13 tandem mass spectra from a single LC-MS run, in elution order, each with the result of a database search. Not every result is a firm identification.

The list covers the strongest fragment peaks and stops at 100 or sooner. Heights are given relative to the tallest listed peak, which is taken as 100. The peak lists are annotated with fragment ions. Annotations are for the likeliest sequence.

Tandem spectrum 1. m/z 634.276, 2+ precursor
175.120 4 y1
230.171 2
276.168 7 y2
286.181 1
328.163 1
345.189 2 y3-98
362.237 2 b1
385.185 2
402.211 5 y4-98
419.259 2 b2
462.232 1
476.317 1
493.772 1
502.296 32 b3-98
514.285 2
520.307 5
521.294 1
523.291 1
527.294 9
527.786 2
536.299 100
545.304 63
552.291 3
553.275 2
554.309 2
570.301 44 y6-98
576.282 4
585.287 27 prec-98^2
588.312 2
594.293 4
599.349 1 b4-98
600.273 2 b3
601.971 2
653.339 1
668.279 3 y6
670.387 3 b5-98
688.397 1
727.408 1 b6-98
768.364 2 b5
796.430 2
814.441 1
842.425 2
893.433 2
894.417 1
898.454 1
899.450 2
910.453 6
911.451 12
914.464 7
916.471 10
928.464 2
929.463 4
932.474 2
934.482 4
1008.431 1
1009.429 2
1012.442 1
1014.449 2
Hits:
1) (+304.21)-GGT(+79.97)PAGS(+79.97)TR [85%]
2) (+304.21)-GGT(+79.97)PAGST(+79.97)R [10%]
The peaks do not settle the modification site.
PTMs: a TMTpro tag on the N-terminus, phosphorylation on T3 and phosphorylation on S7
Calculated mass: 1266.5331 Da
Taxon: Mus musculus

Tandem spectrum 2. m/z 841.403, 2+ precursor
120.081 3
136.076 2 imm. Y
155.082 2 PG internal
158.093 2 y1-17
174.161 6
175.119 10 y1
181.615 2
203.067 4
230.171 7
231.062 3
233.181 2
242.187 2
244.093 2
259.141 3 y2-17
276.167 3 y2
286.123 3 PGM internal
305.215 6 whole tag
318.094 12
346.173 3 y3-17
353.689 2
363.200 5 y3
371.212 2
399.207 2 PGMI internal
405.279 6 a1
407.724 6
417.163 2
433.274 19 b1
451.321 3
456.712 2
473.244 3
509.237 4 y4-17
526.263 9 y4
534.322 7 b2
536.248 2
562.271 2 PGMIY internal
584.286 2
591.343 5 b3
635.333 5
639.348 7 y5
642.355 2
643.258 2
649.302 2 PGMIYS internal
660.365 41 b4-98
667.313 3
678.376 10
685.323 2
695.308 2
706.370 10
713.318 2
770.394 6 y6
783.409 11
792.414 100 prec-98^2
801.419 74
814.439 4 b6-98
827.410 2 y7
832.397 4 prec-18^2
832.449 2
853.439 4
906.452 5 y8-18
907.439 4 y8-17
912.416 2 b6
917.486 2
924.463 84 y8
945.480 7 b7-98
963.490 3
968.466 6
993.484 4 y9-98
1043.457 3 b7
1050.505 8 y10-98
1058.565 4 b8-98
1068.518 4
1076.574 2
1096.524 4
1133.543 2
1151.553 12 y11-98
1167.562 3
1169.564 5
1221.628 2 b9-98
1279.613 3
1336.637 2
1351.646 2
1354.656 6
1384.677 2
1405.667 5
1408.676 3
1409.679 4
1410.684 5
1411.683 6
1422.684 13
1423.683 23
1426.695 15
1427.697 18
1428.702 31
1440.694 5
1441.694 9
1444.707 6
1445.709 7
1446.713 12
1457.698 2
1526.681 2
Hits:
1) (+304.21)-QTGS(+79.97)PGMIYSTR [99%]
PTMs: a TMTpro tag on the N-terminus and phosphorylation on S4
Calculated mass: 1680.7867 Da
Taxon: Mus musculus

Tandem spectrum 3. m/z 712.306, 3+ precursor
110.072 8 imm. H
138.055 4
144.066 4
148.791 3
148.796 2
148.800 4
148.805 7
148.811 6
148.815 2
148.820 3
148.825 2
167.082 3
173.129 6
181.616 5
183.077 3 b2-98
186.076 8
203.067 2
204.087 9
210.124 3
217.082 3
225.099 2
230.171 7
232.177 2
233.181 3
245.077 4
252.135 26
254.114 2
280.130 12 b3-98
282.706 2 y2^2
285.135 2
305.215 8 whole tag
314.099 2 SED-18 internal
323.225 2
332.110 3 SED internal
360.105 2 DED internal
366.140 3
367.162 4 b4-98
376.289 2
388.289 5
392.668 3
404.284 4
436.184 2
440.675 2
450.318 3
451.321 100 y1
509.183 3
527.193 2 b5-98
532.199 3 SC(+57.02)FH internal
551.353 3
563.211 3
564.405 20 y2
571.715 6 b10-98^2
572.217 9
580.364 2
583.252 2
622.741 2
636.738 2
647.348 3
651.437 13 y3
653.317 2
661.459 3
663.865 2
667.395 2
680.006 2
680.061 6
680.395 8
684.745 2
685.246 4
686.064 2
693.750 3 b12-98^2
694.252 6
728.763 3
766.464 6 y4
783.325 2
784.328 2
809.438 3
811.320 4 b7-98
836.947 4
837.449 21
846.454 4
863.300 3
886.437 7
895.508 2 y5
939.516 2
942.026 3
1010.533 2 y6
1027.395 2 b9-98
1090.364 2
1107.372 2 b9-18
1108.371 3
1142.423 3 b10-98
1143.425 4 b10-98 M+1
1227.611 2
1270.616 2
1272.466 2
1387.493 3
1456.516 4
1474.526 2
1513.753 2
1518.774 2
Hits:
1) (+42.01)-AS(+79.97)PSC(+57.02)FHSEDEDSLK(+304.21) [90%]
2) (+42.01)-ASPS(+79.97)C(+57.02)FHSEDEDSLK(+304.21) [5%]
The peaks do not settle the modification site.
PTMs: acetylation on the N-terminus, phosphorylation on S2, carbamidomethylation on C5 and a TMTpro tag on K15
Calculated mass: 2133.8887 Da
Taxon: Mus musculus

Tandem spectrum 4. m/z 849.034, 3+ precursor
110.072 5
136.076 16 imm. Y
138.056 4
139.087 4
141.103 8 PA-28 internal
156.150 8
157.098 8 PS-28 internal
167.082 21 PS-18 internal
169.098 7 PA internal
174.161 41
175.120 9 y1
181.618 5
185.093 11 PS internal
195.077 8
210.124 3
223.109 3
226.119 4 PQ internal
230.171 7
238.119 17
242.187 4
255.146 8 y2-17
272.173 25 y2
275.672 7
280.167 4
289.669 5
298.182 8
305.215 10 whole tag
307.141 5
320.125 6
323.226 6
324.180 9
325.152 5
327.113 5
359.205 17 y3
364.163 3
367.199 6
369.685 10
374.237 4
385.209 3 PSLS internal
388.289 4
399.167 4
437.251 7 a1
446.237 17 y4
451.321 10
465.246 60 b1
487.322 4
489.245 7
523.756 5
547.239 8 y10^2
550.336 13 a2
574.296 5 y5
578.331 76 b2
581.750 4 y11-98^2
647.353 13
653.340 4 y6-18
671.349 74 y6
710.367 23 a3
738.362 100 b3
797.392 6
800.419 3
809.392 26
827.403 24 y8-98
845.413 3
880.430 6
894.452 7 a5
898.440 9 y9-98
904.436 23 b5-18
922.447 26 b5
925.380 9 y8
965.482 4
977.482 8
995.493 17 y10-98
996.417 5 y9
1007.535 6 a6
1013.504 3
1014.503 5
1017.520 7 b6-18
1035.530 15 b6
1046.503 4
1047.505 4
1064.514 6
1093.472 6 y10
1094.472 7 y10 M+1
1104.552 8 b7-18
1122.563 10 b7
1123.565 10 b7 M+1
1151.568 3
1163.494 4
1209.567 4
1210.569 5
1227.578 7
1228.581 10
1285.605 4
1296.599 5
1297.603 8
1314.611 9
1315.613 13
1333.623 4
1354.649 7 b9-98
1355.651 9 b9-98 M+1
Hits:
1) (+304.21)-C(+57.02)IC(+57.02)PSLSYS(+79.97)PASS(+79.97)PQSSPR [90%]
2) (+304.21)-C(+57.02)IC(+57.02)PSLSYS(+79.97)PAS(+79.97)SPQSSPR [5%]
The peaks do not settle the modification site.
PTMs: a TMTpro tag on the N-terminus, carbamidomethylation on C1, carbamidomethylation on C3, phosphorylation on S9 and phosphorylation on S13
Calculated mass: 2544.0752 Da
Taxon: Mus musculus

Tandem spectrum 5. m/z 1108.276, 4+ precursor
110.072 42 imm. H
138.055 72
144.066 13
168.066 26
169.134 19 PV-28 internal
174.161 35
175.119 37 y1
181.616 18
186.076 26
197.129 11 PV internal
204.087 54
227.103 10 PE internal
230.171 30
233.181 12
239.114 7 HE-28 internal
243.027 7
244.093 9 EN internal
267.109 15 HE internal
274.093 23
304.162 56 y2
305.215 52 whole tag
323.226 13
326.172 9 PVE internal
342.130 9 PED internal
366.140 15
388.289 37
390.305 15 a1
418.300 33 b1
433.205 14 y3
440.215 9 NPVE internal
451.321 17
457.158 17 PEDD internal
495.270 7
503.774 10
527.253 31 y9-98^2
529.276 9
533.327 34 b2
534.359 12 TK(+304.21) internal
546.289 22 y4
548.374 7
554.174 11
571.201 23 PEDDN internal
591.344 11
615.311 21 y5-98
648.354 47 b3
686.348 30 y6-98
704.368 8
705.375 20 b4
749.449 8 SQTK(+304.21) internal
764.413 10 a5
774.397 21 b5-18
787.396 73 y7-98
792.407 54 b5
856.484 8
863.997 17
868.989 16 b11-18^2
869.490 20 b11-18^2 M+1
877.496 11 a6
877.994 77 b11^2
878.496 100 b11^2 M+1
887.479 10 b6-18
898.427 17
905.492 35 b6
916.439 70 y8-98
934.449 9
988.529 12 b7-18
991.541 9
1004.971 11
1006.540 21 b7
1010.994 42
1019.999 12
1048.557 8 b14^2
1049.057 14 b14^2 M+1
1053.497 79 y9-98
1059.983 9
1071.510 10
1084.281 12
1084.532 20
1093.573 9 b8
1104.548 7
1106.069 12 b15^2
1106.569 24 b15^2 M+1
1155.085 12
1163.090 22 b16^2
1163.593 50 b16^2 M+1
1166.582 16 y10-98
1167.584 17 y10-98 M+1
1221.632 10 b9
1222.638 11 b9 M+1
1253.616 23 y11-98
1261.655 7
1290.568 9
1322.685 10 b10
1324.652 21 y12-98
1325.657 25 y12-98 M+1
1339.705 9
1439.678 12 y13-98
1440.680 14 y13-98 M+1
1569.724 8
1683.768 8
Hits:
1) (+304.21)-IDDGSLTSQTK(+304.21)PEDDNPVENEDASIHETAS(+79.97)LEER [98%]
PTMs: a TMTpro tag on the N-terminus, a TMTpro tag on K11 and phosphorylation on S30
Calculated mass: 4429.0579 Da
Taxon: Mus musculus

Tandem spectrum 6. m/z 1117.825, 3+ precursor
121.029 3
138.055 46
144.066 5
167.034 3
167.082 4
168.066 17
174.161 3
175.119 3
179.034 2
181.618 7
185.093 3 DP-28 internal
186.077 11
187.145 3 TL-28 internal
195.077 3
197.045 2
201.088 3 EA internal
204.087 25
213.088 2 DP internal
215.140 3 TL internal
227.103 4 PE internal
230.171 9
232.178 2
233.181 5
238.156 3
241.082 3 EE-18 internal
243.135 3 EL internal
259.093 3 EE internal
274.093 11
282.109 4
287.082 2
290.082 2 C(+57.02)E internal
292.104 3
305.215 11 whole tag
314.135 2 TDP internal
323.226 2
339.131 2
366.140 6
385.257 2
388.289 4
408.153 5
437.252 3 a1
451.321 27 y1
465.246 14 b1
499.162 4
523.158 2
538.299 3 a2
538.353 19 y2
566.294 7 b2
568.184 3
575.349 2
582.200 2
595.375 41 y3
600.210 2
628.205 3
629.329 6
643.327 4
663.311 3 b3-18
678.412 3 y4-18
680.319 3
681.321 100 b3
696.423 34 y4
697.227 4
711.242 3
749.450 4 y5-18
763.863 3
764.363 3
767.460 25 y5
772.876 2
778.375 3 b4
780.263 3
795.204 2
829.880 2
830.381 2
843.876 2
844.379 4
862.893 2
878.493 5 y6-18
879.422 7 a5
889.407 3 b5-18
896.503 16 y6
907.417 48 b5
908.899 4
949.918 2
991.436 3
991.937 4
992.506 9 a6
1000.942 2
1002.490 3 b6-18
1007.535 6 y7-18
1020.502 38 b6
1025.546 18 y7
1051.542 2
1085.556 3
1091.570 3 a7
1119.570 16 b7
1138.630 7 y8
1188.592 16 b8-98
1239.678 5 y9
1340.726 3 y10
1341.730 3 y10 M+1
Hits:
1) (+304.21)-C(+57.02)TDPELVS(+79.97)PDS(+79.97)GC(+57.02)ETTLEEATGSK(+304.21) [95%]
PTMs: a TMTpro tag on the N-terminus, carbamidomethylation on C1, phosphorylation on S8, phosphorylation on S11, carbamidomethylation on C13 and a TMTpro tag on K24
Calculated mass: 3350.4469 Da
Taxon: Mus musculus

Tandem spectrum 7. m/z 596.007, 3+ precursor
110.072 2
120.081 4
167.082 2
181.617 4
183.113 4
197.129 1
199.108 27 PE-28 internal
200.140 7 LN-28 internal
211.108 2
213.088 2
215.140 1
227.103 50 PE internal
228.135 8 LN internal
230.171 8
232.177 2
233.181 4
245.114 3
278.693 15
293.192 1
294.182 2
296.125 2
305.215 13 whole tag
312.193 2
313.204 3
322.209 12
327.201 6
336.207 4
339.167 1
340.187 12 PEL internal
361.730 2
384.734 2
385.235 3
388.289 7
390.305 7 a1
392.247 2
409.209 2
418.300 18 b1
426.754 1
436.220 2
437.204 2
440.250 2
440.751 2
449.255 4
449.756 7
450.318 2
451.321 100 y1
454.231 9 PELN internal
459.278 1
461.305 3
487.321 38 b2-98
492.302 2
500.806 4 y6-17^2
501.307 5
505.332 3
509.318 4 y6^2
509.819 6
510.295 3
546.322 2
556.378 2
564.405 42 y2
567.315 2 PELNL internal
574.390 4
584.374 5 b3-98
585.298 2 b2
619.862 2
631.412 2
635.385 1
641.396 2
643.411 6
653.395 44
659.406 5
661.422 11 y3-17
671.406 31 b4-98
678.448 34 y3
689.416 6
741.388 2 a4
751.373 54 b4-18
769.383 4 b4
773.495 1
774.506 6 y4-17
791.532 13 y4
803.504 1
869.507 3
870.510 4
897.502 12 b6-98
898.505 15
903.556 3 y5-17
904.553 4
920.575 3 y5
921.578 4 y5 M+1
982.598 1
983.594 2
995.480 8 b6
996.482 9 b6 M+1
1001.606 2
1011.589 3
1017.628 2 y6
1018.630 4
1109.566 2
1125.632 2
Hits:
1) (+304.21)-IS(+79.97)PSPELNLK(+304.21) [99%]
PTMs: a TMTpro tag on the N-terminus, phosphorylation on S2 and a TMTpro tag on K10
Calculated mass: 1784.9934 Da

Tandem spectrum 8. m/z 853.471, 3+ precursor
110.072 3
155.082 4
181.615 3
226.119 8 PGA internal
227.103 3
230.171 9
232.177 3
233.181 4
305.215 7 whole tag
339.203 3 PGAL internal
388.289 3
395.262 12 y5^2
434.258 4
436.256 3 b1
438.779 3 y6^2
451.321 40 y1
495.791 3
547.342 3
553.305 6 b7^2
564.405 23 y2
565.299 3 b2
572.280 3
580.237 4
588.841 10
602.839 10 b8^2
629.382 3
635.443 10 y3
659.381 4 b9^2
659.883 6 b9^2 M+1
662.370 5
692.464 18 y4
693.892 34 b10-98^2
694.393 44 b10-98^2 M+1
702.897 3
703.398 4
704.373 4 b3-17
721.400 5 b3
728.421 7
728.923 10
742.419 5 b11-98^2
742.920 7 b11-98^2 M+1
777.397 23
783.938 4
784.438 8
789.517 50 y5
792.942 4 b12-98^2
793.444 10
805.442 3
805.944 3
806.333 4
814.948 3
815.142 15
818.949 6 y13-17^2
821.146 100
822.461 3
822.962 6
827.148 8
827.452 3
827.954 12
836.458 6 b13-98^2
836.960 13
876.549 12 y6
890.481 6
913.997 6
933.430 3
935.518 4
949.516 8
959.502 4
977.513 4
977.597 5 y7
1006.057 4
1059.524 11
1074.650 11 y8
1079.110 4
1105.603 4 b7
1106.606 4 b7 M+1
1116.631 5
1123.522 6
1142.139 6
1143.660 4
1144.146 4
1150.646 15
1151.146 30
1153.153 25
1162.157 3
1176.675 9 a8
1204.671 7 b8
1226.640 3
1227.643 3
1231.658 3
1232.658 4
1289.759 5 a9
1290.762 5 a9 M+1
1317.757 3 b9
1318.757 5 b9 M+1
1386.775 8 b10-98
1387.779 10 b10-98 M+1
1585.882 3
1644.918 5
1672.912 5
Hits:
1) (+304.21)-MERPSISVIS(+79.97)PTSPGALK(+304.21) [99%]
PTMs: a TMTpro tag on the N-terminus, phosphorylation on S10 and a TMTpro tag on K18
Calculated mass: 2557.3836 Da
Taxon: Mus musculus

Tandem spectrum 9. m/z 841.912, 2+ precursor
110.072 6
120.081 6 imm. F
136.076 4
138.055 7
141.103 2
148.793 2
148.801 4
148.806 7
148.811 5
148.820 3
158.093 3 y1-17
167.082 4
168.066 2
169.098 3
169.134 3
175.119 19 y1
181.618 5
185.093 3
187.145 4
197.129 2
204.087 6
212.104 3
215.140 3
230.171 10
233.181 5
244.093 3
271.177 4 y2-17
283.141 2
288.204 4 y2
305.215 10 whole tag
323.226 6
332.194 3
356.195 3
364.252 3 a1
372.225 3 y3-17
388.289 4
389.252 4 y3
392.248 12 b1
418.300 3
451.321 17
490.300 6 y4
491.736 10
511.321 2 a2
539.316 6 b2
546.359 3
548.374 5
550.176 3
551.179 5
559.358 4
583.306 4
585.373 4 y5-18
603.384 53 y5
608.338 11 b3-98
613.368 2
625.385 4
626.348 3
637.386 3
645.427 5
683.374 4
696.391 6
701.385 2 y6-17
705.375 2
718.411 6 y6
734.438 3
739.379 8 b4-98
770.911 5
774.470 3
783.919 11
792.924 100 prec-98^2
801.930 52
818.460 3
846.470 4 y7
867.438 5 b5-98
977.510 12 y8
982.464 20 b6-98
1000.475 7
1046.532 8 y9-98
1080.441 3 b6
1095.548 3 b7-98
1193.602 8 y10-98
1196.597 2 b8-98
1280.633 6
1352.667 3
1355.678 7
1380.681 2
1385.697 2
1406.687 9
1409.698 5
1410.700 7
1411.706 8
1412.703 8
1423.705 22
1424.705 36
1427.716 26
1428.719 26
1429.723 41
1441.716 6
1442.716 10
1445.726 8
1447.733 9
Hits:
1) (+304.21)-SFS(+79.97)MQDLTTIR [99%]
PTMs: a TMTpro tag on the N-terminus and phosphorylation on S3
Calculated mass: 1681.8071 Da
Taxon: Mus musculus

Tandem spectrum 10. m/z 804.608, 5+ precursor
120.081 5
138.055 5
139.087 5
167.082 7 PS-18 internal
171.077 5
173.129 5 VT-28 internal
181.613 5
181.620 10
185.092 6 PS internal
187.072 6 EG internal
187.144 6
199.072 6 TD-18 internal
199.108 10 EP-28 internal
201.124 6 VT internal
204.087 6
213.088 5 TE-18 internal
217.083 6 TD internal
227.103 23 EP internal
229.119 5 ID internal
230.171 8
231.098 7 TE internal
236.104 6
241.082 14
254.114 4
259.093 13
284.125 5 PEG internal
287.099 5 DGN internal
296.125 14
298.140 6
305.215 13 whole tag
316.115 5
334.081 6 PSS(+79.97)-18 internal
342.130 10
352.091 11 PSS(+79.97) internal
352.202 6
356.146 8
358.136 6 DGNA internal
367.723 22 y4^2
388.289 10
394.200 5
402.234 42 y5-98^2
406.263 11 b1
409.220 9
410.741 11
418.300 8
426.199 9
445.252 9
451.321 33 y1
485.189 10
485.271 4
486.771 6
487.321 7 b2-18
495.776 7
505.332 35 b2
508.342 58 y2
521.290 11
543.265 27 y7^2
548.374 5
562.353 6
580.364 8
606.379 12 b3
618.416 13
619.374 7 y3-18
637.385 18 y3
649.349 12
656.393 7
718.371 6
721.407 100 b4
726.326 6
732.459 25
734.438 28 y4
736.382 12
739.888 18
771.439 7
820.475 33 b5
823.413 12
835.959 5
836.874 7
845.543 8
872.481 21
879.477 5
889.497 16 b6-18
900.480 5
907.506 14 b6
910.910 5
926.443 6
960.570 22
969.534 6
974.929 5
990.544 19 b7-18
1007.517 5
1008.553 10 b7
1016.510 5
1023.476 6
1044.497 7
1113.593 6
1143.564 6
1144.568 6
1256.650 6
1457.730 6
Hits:
1) (+304.21)-TVTDVSTIDGNAAELVSGRPLSDTTEPSS(+79.97)PEGK(+304.21) [75%]
2) (+304.21)-TVTDVSTIDGNAAELVSGRPLSDTTEPS(+79.97)SPEGK(+304.21) [10%]
The peaks do not settle the modification site.
Taxon: Mus musculus

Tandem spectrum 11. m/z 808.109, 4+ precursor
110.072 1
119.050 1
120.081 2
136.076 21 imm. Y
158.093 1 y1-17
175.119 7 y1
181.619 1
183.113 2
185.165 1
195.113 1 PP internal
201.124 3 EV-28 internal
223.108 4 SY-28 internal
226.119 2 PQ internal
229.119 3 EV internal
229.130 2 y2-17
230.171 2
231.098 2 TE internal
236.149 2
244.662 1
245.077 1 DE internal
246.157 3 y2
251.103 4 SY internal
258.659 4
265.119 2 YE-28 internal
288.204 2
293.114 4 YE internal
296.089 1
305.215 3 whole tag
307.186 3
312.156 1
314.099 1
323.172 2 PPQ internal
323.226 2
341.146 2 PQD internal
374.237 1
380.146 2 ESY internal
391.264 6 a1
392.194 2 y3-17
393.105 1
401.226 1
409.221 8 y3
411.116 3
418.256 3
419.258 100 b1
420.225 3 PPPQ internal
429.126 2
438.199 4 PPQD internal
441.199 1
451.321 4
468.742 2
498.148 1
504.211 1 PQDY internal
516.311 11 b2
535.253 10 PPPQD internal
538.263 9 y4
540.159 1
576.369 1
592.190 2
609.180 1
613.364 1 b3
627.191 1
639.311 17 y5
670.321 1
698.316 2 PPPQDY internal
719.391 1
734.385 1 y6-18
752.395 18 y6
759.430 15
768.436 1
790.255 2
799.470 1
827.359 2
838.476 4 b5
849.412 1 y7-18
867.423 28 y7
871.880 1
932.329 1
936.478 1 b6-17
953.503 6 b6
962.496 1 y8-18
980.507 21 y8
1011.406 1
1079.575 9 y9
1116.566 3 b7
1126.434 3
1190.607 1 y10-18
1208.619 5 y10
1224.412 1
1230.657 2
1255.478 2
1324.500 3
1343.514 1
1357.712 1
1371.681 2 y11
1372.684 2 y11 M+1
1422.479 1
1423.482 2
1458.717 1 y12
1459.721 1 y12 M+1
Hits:
1) (+304.21)-NPPPQDYES(+79.97)DDESYEVLDLTEYAR [85%]
2) (+304.21)-NPPPQDYESDDES(+79.97)YEVLDLTEYAR [10%]
The peaks do not settle the modification site.
PTMs: a TMTpro tag on the N-terminus and phosphorylation on S9
Calculated mass: 3228.3985 Da
Taxon: Mus musculus

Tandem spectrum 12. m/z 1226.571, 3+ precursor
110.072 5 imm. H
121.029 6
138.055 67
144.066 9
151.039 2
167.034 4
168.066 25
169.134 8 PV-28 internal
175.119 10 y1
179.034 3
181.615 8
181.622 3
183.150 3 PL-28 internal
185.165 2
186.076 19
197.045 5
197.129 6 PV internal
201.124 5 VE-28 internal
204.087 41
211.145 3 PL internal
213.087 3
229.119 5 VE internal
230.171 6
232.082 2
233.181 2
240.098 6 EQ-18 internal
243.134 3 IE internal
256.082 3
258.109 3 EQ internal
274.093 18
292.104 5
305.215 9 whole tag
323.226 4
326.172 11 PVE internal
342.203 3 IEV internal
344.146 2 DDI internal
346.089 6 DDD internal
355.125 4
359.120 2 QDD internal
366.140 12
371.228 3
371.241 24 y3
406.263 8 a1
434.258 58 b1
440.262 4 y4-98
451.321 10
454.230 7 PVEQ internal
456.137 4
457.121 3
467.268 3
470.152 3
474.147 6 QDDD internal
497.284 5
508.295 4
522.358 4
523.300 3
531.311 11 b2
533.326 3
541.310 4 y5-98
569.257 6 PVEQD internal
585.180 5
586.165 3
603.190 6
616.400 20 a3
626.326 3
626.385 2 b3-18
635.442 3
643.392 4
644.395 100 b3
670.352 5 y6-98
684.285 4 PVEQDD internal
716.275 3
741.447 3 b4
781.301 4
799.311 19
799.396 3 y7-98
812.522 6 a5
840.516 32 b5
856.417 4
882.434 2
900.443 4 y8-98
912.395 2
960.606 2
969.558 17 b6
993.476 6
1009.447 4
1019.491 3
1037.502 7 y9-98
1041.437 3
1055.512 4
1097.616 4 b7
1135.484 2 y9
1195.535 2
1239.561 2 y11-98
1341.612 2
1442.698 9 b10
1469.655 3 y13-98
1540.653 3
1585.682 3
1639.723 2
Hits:
1) (+304.21)-EPLPVEQDDDIEVIVDETSDHTEETS(+79.97)PVR [95%]
PTMs: a TMTpro tag on the N-terminus and phosphorylation on S26
Calculated mass: 3676.6841 Da
Taxon: Mus musculus

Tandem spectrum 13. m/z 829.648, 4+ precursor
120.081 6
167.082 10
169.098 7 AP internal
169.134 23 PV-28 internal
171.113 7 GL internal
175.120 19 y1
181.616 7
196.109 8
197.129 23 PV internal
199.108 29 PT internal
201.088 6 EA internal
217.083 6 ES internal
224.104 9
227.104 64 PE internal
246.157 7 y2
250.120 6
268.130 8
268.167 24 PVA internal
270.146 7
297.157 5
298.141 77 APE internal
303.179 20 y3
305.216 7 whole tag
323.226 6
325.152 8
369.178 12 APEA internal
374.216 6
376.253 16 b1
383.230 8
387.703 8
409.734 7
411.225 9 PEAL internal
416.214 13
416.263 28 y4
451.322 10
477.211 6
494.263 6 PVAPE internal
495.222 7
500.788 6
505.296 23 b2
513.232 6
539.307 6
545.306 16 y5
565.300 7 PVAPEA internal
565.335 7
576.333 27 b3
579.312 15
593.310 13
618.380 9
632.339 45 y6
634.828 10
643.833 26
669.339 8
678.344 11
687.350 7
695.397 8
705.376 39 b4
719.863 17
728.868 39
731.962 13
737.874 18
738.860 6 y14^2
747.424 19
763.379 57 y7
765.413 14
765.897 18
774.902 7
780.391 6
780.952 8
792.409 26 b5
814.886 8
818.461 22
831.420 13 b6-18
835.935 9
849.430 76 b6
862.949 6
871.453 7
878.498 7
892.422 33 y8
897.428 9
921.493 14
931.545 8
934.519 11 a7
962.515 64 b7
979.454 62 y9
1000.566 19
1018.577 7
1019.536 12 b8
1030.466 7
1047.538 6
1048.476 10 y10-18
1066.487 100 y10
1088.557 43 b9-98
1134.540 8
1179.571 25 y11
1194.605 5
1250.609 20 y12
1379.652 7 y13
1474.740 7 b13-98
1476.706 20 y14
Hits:
1) (+304.21)-AEAESGLGS(+79.97)PTSTPVAPEALSSEMSELGAR [99%]
PTMs: a TMTpro tag on the N-terminus and phosphorylation on S9
Calculated mass: 3314.5550 Da
Taxon: Mus musculus

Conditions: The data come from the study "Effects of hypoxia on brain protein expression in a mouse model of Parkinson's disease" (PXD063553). Species: Mus musculus. Recorded for this sample: strain: C57BL/6J; material: substantia nigra; extract: phosphopeptide enrichment (Fe-NTA); method: TMTpro multiplex, Orbitrap LC-MS/MS; mixed conditions: alpha-synuclein monomer or preformed fibril injection, normoxia (21% oxygen) or hypoxia (11% oxygen). The protease used was trypsin. Fragmented by HCD.